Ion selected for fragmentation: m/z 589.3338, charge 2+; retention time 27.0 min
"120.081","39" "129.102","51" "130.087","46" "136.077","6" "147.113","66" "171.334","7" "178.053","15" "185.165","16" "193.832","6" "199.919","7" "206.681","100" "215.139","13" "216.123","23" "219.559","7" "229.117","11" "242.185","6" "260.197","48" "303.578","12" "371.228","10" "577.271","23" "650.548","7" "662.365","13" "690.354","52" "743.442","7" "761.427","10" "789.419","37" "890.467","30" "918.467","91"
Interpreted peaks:
147.113 → y1
260.197 → y2
577.271 → b5
690.354 → b6
789.419 → b7
918.467 → b8
129.102 → y1-H2O
130.087 → y1-NH3
242.185 → y2-H2O
371.228 → y3-H2O
662.365 → a6
761.427 → a7
890.467 → a8
229.117 → int. VE
136.077 → imm Y
Matches:
  RGEAYIVEIK (0.99)
Calculated mass: 1176.6503 Da
Intensity explained: 66%
From protein: Large ribosomal subunit protein eL21 (rpl21e, Q8U217)
Residues: 69-78
Species: Pyrococcus furiosus
Order not fixed by the main ion series: R1-Y5

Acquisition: The sample derives from Pyrococcus furiosus. Conditions of this sample: material: His-tag affinity eluate from cell lysate; genotype: His-tagged rpoD (RNA polymerase subunit D); treatment: pulldown bait: His-tagged RNA polymerase; time: 12 hours growth; medium: half-strength SME with yeast extract, peptone, pyruvate; setting: 95 °C, anaerobic. Digestion enzyme: trypsin. The instrument used was Q Exactive HF.